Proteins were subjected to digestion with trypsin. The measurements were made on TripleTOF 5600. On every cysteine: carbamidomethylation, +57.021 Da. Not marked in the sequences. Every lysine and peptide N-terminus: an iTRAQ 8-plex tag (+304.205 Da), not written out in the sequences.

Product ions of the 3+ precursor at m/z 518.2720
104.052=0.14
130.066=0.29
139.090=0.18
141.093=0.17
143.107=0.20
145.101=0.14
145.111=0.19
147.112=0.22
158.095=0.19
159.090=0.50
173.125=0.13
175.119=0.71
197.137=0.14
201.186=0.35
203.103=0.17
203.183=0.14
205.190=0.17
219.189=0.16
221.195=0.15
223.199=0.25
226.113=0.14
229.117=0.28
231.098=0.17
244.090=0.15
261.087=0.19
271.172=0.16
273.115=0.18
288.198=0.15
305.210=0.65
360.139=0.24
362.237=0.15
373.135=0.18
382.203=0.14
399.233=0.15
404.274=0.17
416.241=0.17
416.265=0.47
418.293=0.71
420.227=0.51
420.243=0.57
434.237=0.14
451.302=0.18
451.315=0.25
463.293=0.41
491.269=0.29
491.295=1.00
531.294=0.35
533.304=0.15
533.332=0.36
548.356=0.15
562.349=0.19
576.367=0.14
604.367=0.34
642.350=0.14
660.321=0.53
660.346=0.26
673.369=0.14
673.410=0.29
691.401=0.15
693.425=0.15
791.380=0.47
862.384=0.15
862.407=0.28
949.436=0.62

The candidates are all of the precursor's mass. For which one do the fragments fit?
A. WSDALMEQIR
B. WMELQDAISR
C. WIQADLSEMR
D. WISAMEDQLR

Final answer: D, WISAMEDQLR. Matched ions (b and y): 4 for A, 2 for B, 4 for C and 11 for D.

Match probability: 0.99
Peak assignments: Imm-M (104.052), y1-NH3 (158.095), Imm-W (159.090), y1 (175.119), internal DQ (244.090), y2-NH3 (271.172), y2 (288.198), intact tag (305.210), internal EDQ (373.135), y3-NH3 (399.233), y3 (416.265), a1 (463.293), b1 (491.295), y4 (531.294), b2 (604.367), y5 (660.321), b3-H2O (673.410), b3 (691.401), y6 (791.380), y7 (862.407), y8 (949.436)